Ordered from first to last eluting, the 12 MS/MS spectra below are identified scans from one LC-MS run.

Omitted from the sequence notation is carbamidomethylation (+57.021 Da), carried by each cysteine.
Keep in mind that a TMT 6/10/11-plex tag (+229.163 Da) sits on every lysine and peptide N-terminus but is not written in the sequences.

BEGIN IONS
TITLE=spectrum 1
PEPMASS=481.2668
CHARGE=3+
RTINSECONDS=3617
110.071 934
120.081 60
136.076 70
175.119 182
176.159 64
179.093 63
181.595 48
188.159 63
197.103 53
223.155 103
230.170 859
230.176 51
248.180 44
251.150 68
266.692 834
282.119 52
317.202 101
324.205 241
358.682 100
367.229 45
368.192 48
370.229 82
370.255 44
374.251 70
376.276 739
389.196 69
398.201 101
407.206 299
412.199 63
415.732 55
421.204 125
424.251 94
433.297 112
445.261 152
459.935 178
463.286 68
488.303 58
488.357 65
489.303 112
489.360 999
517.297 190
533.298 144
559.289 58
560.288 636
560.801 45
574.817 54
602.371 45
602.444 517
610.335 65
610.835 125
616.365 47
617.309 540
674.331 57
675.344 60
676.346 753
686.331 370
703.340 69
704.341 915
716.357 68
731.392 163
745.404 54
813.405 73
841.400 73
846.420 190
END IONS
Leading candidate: M[Oxidation]GFVDDKR [0.90]
Mods: oxidation on M1; Precursor error: -1.0 ppm; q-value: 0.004; Observed mass: 1440.779 Da
Interpreted peaks:
175.119 → y1
266.692 → y2 2+
324.205 → y3 2+
533.298 → y7 2+
745.404 → y4-NH3
370.229 → b2-CH4SO
517.297 → b3-CH4SO
616.365 → b4-CH4SO
731.392 → b5-CH4SO
846.420 → b6-CH4SO
459.935 → precursor-CH4SO 3+
120.081 → immonium F
230.170 → cleaved tag
Likely also present: SQDGSHLLK (3+), giving y1 376.276, b2 445.261, y2 489.360, b3 560.288, y3 602.444, b4 617.309, b5 704.341, b6 841.400

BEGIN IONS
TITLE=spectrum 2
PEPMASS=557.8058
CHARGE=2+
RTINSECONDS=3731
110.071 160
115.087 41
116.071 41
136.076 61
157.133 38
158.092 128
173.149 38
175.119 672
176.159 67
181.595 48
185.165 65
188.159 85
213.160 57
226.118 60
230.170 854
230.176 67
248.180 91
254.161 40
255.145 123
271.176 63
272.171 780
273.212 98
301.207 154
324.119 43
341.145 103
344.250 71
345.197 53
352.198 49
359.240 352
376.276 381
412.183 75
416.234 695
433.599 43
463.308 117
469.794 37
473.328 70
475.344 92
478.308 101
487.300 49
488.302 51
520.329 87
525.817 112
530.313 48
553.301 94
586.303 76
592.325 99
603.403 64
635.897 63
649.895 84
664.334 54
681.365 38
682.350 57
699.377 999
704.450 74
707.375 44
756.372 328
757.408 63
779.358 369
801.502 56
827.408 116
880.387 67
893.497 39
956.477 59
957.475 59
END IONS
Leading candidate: ADPQDALR [0.99]
Mods: only the fixed ones; Precursor error: -1.0 ppm; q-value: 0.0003; Observed mass: 1113.597 Da
Interpreted peaks:
175.119 → y1
359.240 → y3
699.377 → y6
301.207 → b1
416.234 → b2
756.372 → b5
827.408 → b6
158.092 → y1-NH3
271.176 → y2-NH3
681.365 → y6-H2O
682.350 → y6-NH3
273.212 → a1
341.145 → int. DPQ
412.183 → int. PQDA
230.170 → cleaved tag

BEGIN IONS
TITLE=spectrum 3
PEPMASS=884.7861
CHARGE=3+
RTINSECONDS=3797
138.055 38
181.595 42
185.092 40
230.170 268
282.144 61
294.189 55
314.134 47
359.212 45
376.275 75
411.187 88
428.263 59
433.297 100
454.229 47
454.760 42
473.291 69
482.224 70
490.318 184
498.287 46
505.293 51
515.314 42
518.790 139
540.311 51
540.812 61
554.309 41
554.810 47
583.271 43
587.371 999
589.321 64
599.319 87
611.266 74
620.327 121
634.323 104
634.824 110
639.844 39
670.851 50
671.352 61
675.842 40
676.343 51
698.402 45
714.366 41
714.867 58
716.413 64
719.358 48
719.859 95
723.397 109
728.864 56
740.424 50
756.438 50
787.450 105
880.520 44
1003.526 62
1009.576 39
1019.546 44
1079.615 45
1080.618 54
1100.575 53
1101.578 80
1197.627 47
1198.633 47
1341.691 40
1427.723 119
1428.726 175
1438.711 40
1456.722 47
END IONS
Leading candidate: ERPQPAQACTSPPSEAEPGGK [0.99]
Mods: only the fixed ones; Precursor error: -0.5 ppm; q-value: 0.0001; Observed mass: 2651.336 Da
Interpreted peaks:
376.275 → y1
433.297 → y2
490.318 → y3
587.371 → y4
294.189 → y4 2+
716.413 → y5
787.450 → y6
1003.526 → y8
1100.575 → y9
1197.627 → y10
599.319 → y10 2+
359.212 → b1
515.314 → b2
740.424 → b4
454.760 → b6 2+
518.790 → b7 2+
554.309 → b8 2+
634.323 → b9 2+
473.291 → y3-NH3
698.402 → y5-H2O
498.287 → b2-NH3
723.397 → b4-NH3
1019.546 → b7-NH3
675.842 → b10-H2O 2+
719.358 → b11-H2O 2+
185.092 → int. SP
282.144 → int. SPP
314.134 → int. PSE
411.187 → int. PPSE
482.224 → int. PPSEA
611.266 → int. PPSEAE
230.170 → cleaved tag
554.810 → b8 2+ M+1
634.824 → b9 2+ M+1
676.343 → b10-H2O 2+ M+1
1198.633 → y10 M+1

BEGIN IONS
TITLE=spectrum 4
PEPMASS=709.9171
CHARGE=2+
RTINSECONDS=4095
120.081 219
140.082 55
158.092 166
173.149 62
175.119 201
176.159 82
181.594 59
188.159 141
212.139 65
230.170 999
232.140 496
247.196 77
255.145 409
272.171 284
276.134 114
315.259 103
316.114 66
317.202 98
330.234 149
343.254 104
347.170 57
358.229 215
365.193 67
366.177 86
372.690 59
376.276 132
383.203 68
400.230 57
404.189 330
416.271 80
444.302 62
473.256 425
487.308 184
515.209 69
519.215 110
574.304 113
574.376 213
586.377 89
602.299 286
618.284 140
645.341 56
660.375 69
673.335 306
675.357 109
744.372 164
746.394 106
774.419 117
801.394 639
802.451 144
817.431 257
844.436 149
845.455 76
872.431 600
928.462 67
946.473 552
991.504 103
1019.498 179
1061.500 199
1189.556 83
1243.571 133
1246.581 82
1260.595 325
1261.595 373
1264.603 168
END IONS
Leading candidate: ITSENAPTK [0.90]
Mods: only the fixed ones; Precursor error: +1.0 ppm; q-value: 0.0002; Observed mass: 1417.820 Da
Interpreted peaks:
376.276 → y1
574.376 → y3
343.254 → b1
444.302 → b2
660.375 → b4
774.419 → b5
845.455 → b6
315.259 → a1
230.170 → cleaved tag
Likely also present: QDEAAGAFQPR (2+), giving y1 175.119, y2 272.171, y3 400.230, b2 473.256, b3 602.299, b4 673.335, y6 675.357, b5 744.372, y7 746.394, b6 801.394, y8 817.431, b7 872.431, y9 946.473, b8 1019.498, y10 1061.500

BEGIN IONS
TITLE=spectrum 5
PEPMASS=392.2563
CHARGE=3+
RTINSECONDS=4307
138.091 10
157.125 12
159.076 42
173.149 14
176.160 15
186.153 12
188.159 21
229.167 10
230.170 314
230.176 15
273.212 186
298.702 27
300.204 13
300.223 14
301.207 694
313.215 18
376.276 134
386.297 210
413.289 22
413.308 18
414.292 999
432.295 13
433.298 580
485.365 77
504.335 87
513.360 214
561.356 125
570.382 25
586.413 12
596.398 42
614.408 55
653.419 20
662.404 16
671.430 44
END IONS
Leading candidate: ALVTGAGK [0.99]
Mods: only the fixed ones; Precursor error: -1.4 ppm; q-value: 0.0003; Observed mass: 1173.747 Da
Interpreted peaks:
376.276 → y1
433.298 → y2
504.335 → y3
561.356 → y4
662.404 → y5
301.207 → b1
414.292 → b2
513.360 → b3
614.408 → b4
671.430 → b5
596.398 → b4-H2O
653.419 → b5-H2O
273.212 → a1
386.297 → a2
485.365 → a3
586.413 → a4
159.076 → int. TG
230.170 → cleaved tag

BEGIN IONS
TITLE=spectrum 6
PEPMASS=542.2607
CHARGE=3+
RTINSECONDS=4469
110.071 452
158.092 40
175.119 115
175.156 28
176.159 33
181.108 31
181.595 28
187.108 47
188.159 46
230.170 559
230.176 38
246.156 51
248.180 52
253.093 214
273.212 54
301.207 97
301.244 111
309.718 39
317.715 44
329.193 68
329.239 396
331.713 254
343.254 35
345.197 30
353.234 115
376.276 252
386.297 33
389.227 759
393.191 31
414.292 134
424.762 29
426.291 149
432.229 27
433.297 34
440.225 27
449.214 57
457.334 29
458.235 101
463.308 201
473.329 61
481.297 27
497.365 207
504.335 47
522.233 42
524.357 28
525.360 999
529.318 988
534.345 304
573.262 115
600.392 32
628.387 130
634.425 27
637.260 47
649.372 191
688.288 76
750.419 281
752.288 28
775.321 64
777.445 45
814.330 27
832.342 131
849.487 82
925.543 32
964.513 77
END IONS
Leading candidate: ALDVTGSDDEM[Oxidation]AR [0.99]
Mods: oxidation on M11; Precursor error: -0.6 ppm; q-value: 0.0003; Observed mass: 1623.760 Da
Interpreted peaks:
175.119 → y1
246.156 → y2
393.191 → y3
522.233 → y4
637.260 → y5
752.288 → y6
301.207 → b1
414.292 → b2
529.318 → b3
628.387 → b4
158.092 → y1-NH3
329.193 → y3-CH4SO
458.235 → y4-CH4SO
573.262 → y5-CH4SO
688.288 → y6-CH4SO
775.321 → y7-CH4SO
832.342 → y8-CH4SO
273.212 → a1
386.297 → a2
600.392 → a4
230.170 → cleaved tag
Likely also present: VPVHDVTDASK (3+), giving y1 376.276, b2 426.291, y2 463.308, b3 525.360, y3 534.345, y4 649.372, y5 750.419, b5 777.445, y6 849.487, y7 964.513

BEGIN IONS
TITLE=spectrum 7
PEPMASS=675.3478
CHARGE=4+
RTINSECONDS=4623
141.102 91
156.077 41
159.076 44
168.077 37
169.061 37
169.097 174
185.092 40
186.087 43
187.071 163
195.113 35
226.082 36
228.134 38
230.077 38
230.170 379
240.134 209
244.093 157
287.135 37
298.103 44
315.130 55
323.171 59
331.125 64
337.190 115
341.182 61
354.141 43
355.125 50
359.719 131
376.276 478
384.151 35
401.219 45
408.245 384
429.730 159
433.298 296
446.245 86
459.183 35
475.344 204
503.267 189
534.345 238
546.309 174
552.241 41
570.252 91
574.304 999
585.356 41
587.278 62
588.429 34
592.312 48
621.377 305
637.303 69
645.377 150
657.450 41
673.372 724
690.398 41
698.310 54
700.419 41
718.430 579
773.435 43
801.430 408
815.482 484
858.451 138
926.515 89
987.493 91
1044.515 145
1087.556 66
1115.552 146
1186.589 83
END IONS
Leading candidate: SEGAVQGEGAAPAATGGDQPPSTGK [0.99]
Mods: only the fixed ones; Precursor error: +0.4 ppm; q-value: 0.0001; Observed mass: 2697.362 Da
Interpreted peaks:
376.276 → y1
433.298 → y2
534.345 → y3
621.377 → y4
718.430 → y5
359.719 → y5 2+
815.482 → y6
408.245 → y6 2+
446.245 → b2
503.267 → b3
574.304 → b4
673.372 → b5
801.430 → b6
858.451 → b7
987.493 → b8
1044.515 → b9
1115.552 → b10
1186.589 → b11
700.419 → y5-H2O
926.515 → y7-NH3
546.309 → a4
645.377 → a5
773.435 → a6
1087.556 → a10
141.102 → int. AP-CO
159.076 → int. TG
169.061 → int. EG-H2O
169.097 → int. AP
185.092 → int. PS
186.087 → int. QG
187.071 → int. EG
195.113 → int. PP
228.134 → int. VQ
230.077 → int. GGD
240.134 → int. AAP
244.093 → int. DQ
287.135 → int. ATGG
315.130 → int. QGE
323.171 → int. QPP
331.125 → int. TGGD
341.182 → int. PAAT
230.170 → cleaved tag

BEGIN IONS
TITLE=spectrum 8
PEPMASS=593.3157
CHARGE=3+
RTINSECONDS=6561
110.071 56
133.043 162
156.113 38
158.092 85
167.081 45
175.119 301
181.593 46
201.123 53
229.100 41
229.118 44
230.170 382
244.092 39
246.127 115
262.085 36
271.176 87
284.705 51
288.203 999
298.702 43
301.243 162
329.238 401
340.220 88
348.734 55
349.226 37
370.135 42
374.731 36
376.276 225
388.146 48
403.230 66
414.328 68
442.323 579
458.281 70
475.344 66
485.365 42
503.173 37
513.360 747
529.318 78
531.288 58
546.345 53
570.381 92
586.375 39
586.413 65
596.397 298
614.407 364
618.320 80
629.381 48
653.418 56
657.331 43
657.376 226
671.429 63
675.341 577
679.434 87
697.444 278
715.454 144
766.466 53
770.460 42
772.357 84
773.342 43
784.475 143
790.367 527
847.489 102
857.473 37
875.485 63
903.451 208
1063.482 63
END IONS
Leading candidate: VIATTCLDGSQDLR [0.99]
Mods: only the fixed ones; Precursor error: +0.6 ppm; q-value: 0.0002; Observed mass: 1776.925 Da
Interpreted peaks:
175.119 → y1
288.203 → y2
403.230 → y3
531.288 → y4
618.320 → y5
675.341 → y6
790.367 → y7
903.451 → y8
1063.482 → y9
329.238 → b1
442.323 → b2
513.360 → b3
614.407 → b4
715.454 → b5
875.485 → b6
158.092 → y1-NH3
271.176 → y2-NH3
657.331 → y6-H2O
772.357 → y7-H2O
773.342 → y7-NH3
596.397 → b4-H2O
697.444 → b5-H2O
857.473 → b6-H2O
301.243 → a1
414.328 → a2
485.365 → a3
586.413 → a4
847.489 → a6
201.123 → int. LD-CO
229.118 → int. LD
244.092 → int. QD
262.085 → int. TC
388.146 → int. DGSQ
133.043 → immonium C(cam)
230.170 → cleaved tag

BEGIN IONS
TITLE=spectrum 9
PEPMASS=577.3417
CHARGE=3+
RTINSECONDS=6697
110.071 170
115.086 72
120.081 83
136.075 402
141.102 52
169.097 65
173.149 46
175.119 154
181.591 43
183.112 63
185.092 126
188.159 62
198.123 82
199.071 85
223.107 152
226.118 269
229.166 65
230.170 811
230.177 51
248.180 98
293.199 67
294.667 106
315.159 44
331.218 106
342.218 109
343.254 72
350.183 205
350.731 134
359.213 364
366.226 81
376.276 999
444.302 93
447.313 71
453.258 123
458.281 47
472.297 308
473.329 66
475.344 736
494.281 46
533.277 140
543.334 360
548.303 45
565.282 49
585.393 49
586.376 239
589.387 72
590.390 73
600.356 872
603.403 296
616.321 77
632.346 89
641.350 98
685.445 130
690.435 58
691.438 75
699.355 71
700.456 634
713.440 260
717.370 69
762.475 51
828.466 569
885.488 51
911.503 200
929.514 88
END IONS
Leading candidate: EIAGLDTTPQVK [0.99]
Mods: only the fixed ones; Precursor error: +0.3 ppm; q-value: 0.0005; Observed mass: 1729.003 Da
Interpreted peaks:
376.276 → y1
475.344 → y2
603.403 → y3
700.456 → y4
350.731 → y4 2+
359.213 → b1
472.297 → b2
543.334 → b3
600.356 → b4
713.440 → b5
828.466 → b6
929.514 → b7
585.393 → y3-H2O
586.376 → y3-NH3
342.218 → y4-NH3 2+
911.503 → b7-H2O
331.218 → a1
444.302 → a2
685.445 → a5
198.123 → int. PQ-CO
226.118 → int. PQ
230.170 → cleaved tag

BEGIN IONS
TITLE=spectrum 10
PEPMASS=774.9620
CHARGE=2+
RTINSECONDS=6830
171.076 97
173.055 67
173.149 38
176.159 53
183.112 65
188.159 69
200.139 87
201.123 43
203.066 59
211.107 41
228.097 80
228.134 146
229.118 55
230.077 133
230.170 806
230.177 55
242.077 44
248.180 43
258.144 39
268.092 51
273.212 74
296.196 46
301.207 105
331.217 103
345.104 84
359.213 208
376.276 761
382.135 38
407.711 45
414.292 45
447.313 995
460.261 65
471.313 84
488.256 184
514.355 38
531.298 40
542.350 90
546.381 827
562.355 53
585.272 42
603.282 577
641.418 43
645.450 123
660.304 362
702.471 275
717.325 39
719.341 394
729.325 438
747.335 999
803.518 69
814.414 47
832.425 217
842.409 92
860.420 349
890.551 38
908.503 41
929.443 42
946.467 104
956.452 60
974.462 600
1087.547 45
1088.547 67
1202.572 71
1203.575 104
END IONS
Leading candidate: AIGAVSTSAWK [0.90]
Mods: only the fixed ones; Precursor error: +1.1 ppm; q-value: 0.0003; Observed mass: 1547.909 Da
Interpreted peaks:
376.276 → y1
562.355 → y2
908.503 → y6
301.207 → b1
414.292 → b2
471.313 → b3
542.350 → b4
641.418 → b5
531.298 → y8-NH3 2+
273.212 → a1
514.355 → a4
230.170 → cleaved tag

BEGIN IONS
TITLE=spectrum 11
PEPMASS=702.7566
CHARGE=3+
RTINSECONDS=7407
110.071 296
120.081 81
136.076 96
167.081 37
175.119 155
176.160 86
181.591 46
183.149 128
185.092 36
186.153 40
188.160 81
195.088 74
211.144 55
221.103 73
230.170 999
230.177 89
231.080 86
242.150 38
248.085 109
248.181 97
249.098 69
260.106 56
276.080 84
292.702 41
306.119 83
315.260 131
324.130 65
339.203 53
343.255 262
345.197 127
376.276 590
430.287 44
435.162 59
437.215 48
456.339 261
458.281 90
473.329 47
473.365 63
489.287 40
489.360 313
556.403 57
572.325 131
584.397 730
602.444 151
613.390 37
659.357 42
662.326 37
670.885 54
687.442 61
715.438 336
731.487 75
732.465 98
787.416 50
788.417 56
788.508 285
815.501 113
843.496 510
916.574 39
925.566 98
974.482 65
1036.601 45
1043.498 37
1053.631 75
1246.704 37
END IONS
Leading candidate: LLQMQPIQHGEIIK [0.99]
Mods: only the fixed ones; Precursor error: +2.0 ppm; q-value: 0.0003; Observed mass: 2105.248 Da
Interpreted peaks:
376.276 → y1
489.360 → y2
602.444 → y3
731.487 → y4
788.508 → y5
925.566 → y6
343.255 → b1
456.339 → b2
584.397 → b3
715.438 → b4
843.496 → b5
1053.631 → b7
1036.601 → b7-NH3
315.260 → a1
556.403 → a3
687.442 → a4
815.501 → a5
183.149 → int. PI-CO
195.088 → int. HG
211.144 → int. PI
242.150 → int. LQ
260.106 → int. QM
306.119 → int. HGE-H2O
324.130 → int. HGE
339.203 → int. QPI
437.215 → int. HGEI
662.326 → int. PIQHGE
110.071 → immonium H
230.170 → cleaved tag

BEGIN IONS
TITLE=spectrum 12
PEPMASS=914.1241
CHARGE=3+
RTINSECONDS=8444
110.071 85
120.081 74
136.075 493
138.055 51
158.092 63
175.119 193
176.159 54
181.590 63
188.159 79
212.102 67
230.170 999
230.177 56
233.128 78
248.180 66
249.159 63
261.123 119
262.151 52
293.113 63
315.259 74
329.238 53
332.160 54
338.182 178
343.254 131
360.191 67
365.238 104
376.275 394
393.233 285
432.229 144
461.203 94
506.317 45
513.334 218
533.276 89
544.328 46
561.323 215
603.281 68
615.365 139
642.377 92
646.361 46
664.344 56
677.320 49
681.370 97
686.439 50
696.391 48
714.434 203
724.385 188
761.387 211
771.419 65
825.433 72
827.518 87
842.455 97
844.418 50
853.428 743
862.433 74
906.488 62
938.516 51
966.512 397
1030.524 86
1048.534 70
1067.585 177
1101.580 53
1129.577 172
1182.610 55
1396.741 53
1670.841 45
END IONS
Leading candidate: YPAYELYLYGEGSYAEEHK [0.99]
Mods: only the fixed ones; Precursor error: +1.1 ppm; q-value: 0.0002; Protein's organism: Sus scrofa; Observed mass: 2739.350 Da
Interpreted peaks:
376.275 → y1
513.334 → y2
642.377 → y3
771.419 → y4
842.455 → y5
393.233 → b1
561.323 → b3
724.385 → b4
853.428 → b5
966.512 → b6
1129.577 → b7
825.433 → y5-NH3
365.238 → a1
696.391 → a4
938.516 → a6
1101.580 → a7
293.113 → int. YE
332.160 → int. PAY
461.203 → int. PAYE
110.071 → immonium H
136.075 → immonium Y
230.170 → cleaved tag
Likely also present: SDTIDTVSVPYVFR (2+), giving y1 175.119, b2 432.229, b3 533.276, b4 646.361, y5 681.370, b5 761.387, b6 862.433, b8 1048.534, y9 1067.585, y10 1182.610, y12 1396.741

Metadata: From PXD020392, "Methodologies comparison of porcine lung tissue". Material from Sus scrofa domesticus was analysed. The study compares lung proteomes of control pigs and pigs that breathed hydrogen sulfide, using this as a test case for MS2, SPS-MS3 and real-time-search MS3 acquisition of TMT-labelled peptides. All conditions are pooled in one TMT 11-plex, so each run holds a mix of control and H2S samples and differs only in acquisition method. The sample: material: lung tissue; tmt mix: control and hydrogen sulfide inhalation lung samples; fraction: fraction 4. The digest was prepared with trypsin. For these measurements the instrument was Orbitrap Fusion Lumos and fragmentation was done by HCD.